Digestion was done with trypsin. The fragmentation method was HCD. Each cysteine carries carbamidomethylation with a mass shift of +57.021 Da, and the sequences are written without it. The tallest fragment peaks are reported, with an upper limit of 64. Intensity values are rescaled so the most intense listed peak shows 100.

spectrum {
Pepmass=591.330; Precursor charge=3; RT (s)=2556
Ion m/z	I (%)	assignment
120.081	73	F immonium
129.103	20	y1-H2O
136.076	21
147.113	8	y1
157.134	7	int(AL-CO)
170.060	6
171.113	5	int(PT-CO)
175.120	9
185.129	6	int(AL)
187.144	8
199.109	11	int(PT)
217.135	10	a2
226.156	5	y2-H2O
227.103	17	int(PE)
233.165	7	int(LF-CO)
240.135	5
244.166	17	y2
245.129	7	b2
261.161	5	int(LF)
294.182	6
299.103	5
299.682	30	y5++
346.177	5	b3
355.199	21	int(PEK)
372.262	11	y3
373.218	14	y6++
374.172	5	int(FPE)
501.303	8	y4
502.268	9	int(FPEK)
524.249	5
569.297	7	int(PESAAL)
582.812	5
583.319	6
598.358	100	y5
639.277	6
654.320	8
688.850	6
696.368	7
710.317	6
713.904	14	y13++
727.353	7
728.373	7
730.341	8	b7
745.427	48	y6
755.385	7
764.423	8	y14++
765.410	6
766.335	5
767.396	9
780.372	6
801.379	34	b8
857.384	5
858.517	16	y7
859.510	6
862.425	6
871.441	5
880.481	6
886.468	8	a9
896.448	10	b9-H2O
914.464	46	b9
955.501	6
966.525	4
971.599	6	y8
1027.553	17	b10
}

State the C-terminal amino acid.
Lysine [K].

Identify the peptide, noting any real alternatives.
FPTPESAALLFPEKPK, 99%